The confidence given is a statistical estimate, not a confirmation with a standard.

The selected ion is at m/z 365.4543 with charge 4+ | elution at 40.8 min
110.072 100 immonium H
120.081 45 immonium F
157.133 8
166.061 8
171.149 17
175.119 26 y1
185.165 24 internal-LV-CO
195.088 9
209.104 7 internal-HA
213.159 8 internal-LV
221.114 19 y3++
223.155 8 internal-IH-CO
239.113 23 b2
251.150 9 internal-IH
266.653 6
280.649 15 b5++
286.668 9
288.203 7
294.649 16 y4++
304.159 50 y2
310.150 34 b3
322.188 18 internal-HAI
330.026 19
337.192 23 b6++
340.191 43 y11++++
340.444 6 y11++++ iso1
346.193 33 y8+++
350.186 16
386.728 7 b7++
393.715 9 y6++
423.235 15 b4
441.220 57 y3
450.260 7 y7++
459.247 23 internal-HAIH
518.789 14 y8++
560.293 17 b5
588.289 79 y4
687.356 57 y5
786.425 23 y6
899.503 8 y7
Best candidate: THAIHLVVFHER
Confidence in the match: almost certain
Mods: none | Precursor mass error: -0.7 ppm | Matched intensity: 89% | Protein: Ribitol-5-phosphate transferase FKTN (FKTN, O75072)

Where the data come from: Sample species: Homo sapiens. Fragmentation was done with HCD.